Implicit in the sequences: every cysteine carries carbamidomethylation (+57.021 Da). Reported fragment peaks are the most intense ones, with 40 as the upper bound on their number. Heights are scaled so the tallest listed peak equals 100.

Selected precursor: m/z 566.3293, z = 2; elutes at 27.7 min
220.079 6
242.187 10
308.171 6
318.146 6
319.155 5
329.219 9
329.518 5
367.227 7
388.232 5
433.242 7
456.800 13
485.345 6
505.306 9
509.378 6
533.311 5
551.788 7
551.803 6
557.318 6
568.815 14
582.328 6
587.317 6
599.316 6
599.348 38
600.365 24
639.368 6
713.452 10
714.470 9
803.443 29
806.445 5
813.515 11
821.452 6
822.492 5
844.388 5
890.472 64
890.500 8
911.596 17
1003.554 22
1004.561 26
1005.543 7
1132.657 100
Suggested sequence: KISGFPVVER
Confidence: 90%
Chemical formula: C52H86N14O14 | Precursor mass error: -0.7 ppm | Bonds covered: 4 of 9 | Protein: Inosine-5'-monophosphate dehydrogenase (guaB, A0A0H3C768) | Location: 115-124 | Order taken from the database: G4-F5, P6-R10
Matched peaks:
220.079 6 ?
242.187 10 b2
308.171 6 ?
318.146 6 ?
319.155 5 ?
329.219 9 b3
329.518 5 ?
367.227 7 ?
388.232 5 ?
433.242 7 ?
456.800 13 ?
485.345 6 ?
505.306 9 ?
509.378 6 ?
533.311 5 b5
551.788 7 ?
551.803 6 ?
557.318 6 prec-H2O++
568.815 14 ?
582.328 6 y5-NH3
587.317 6 ?
599.316 6 ?
599.348 38 y5
600.365 24 ?
639.368 6 ?
713.452 10 ?
714.470 9 ?
803.443 29 y7
806.445 5 ?
813.515 11 ?
821.452 6 ?
822.492 5 ?
844.388 5 ?
890.472 64 y8
890.500 8 ?
911.596 17 ?
1003.554 22 y9
1004.561 26 y9 isotope
1005.543 7 ?
1132.657 100 ?
Probably co-isolated: SMVVLDKPIK/2 at m/z 565.33, with b3 318.146, y4 485.345, y6 713.452, y8 911.596

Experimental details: The specimen is from Caulobacter vibrioides NA1000. Sample conditions: strain: NA1000; medium: PYE. Digestion was done with trypsin. MS instrument: timsTOF Pro.